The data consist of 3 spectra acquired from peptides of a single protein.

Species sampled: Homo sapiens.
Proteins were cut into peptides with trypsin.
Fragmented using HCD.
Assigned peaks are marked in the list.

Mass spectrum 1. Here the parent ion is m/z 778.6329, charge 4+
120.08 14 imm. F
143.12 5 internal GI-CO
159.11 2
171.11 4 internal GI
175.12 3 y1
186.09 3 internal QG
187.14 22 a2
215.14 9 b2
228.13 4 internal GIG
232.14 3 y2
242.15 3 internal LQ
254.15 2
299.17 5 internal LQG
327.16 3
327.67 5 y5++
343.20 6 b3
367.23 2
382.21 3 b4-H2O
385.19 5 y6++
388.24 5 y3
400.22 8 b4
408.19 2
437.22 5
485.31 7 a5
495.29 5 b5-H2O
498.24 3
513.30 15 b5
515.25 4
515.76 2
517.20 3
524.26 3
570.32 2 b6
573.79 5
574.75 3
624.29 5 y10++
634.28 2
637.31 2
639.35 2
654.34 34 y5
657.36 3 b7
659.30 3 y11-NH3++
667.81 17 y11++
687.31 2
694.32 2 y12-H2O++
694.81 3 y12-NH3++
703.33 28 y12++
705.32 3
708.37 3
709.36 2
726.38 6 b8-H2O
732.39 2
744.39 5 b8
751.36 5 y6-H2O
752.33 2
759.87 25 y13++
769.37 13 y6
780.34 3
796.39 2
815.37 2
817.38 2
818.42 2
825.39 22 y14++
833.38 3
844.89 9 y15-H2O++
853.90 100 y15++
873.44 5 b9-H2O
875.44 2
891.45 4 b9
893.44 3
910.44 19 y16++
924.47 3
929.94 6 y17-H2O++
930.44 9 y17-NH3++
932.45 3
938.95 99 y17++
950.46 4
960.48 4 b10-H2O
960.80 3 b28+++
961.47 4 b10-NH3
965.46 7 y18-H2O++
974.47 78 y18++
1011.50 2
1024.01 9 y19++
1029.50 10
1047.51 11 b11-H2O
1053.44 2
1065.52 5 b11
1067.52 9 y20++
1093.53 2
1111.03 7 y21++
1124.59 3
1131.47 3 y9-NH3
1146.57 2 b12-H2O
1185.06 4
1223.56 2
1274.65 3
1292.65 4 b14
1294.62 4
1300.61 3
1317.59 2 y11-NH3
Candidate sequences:
1. TLQGIGSSFSSVAGLGMLASVYTDDHERGR (0.99)

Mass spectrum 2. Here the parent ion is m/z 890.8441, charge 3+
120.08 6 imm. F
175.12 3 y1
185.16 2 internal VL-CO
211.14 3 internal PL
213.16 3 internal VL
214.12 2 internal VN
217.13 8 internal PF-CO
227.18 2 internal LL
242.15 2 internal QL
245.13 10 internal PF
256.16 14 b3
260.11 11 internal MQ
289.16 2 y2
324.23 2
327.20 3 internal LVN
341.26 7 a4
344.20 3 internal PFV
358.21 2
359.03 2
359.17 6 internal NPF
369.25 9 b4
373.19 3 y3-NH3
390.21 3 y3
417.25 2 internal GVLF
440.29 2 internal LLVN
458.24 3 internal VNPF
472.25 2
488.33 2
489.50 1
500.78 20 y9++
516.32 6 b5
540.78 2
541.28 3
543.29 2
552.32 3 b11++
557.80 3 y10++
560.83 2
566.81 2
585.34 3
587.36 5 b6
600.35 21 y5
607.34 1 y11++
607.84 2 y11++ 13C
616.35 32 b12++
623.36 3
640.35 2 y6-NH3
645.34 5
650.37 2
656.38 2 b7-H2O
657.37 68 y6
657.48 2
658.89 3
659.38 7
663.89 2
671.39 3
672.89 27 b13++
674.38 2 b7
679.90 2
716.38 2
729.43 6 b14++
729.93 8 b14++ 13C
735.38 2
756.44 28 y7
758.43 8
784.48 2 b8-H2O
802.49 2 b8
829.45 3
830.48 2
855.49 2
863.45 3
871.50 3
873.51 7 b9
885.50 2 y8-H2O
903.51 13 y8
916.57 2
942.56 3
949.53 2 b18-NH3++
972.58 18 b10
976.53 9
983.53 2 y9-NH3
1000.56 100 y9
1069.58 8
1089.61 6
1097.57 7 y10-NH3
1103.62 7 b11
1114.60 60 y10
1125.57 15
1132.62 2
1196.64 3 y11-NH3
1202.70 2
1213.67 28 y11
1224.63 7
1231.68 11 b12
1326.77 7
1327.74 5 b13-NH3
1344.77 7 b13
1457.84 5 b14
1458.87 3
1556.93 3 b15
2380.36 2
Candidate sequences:
1. VGVLFASKAVMQLLVNPFVGPLTNR (0.99)

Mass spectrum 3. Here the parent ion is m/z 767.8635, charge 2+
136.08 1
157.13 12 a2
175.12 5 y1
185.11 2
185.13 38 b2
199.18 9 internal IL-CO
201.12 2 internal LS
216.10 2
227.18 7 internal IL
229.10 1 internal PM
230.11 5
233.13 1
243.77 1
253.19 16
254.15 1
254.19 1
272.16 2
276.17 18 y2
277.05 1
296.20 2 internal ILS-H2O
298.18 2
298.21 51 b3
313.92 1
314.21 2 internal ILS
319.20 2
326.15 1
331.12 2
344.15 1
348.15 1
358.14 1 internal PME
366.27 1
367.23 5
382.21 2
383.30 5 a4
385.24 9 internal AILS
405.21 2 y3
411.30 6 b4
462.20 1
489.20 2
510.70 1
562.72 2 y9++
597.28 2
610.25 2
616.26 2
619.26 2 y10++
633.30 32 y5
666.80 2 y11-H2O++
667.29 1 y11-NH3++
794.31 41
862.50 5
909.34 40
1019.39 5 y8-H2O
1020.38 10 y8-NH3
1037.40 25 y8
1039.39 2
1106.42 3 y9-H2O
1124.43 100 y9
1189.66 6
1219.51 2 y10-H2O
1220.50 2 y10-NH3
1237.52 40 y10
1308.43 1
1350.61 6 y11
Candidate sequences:
1. LAILSQ[Deamidated]DC[Carbamidomethyl]PMETR (0.99)

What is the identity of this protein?
Chromaffin granule amine transporter (SLC18A1, P54219).

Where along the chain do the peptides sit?
VGVLFASKAVMQLLVNPFVGPLTNR (139-163), TLQGIGSSFSSVAGLGMLASVYTDDHERGR (198-227), LAILSQDCPMETR (488-500).

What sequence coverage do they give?
13% of the sequence (68 out of 525 residues).